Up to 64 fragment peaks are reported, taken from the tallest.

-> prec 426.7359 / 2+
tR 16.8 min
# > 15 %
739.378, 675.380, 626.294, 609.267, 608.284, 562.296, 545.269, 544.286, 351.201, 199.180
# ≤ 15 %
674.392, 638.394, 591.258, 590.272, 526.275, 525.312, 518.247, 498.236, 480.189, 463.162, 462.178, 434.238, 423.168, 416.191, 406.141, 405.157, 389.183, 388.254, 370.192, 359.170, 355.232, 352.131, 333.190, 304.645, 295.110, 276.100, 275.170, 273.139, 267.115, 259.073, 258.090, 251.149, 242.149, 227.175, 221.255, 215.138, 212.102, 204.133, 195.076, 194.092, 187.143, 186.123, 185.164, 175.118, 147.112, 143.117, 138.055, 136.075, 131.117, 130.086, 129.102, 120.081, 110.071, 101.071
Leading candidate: LIQM[Oxidation]FGK
Certainty: 99%
Close rivals: none
Cleavages seen: 6 of 6
Residues the ladder does not order: none
Interpreted peaks:
m/z 101.071: imm Q
m/z 120.081: imm F
m/z 129.102: y1-H2O
m/z 130.086: y1-NH3
m/z 147.112: y1
m/z 186.123: y2-H2O
m/z 199.180: a2
m/z 204.133: y2
m/z 227.175: b2
m/z 242.149: internal IQ
m/z 267.115: internal M[Oxidation]F-CO
m/z 276.100: internal QM[Oxidation]
m/z 295.110: internal M[Oxidation]F
m/z 333.190: y3-H2O
m/z 351.201: y3
m/z 352.131: internal M[Oxidation]FG
m/z 355.232: b3
m/z 370.192: y6++
m/z 389.183: internal IQM[Oxidation]
m/z 423.168: internal QM[Oxidation]F
m/z 434.238: y4-CH4SO
m/z 480.189: internal QM[Oxidation]FG
m/z 498.236: y4
m/z 562.296: y5-CH4SO
m/z 609.267: y5-NH3
m/z 626.294: y5
m/z 675.380: y6-CH4SO
m/z 739.378: y6

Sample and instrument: Protease for the digest: trypsin.